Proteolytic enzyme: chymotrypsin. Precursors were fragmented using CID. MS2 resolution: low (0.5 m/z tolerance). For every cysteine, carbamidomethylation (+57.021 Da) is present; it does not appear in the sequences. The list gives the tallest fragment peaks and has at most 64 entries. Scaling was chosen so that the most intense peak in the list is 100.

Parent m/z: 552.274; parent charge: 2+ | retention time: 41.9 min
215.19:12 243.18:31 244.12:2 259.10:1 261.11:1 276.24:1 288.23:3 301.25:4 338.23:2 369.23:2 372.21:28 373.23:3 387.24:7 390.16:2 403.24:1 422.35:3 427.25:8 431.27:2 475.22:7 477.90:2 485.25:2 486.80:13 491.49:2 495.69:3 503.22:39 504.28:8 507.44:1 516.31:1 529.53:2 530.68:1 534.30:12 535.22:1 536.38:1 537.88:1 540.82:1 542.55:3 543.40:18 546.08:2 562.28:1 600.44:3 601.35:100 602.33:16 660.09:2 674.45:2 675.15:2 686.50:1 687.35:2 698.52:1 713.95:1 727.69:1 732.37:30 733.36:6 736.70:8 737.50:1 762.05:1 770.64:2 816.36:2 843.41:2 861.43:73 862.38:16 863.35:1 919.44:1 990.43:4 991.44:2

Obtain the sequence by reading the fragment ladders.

The precursor appears at m/z 552.274 with charge 2+; its neutral mass is 1102.533 Da.

y ladder, starting at 19.018 for water plus a proton, read from the C-terminus:
y2 288.23: +269.21 = a gap, perhaps L/I + R
y4 504.28: +216.05 = a gap, perhaps D + T, or E + S
y5 601.35: +97.07 = P
y6 732.37: +131.02 = M
y7 861.43: +129.06 = E
y8 990.43: +129.00 = E
From the end of the y ladder to the whole peptide (MH+): 113.11 = L/I

b ladder, starting at 1.007 for a proton, read from the N-terminus:
b2 243.18: +242.17 = a gap, perhaps E + L/I, or K/Q + N
b3 372.21: +129.03 = E
b4 503.22: +131.01 = M
b6 687.35: +184.13 = a gap, perhaps A + L/I, or P + S
b7 816.36: +129.01 = E
From: last b ion; to: whole peptide (MH+ - H2O); difference: 269.17 = a gap, perhaps L/I + R

Across the two ladders, b 687.35 to the complement of y 504.28: 87.08 = S

So far the sequence reads LEEMPSE<gap 269.21>, with masses in place of the unread parts. Each L may be isoleucine.

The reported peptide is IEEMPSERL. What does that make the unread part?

Gap 269.21 -> RL (269.185)
The whole peptide comes to 1102.533 Da, against 1102.533 measured.

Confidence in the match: 99%
Fragment matches:
y2: 288.23
y4: 504.28
y5: 601.35
y5^2: 301.25
y6: 732.37
y7: 861.43
y8: 990.43
y8^2: 495.69
b2: 243.18
b3: 372.21
b4: 503.22
b6: 687.35
b7: 816.36
y7-H2O: 843.41
y7-H2O^2: 422.35
b4-H2O: 485.25
a2: 215.19
a4: 475.22
b8^2 or y8-H2O^2: 486.80
prec-H2O^2: 543.40
b3 isotope: 373.23
y5 isotope: 602.33
y6 isotope: 733.36
y7 isotope: 862.38
y8 isotope: 991.44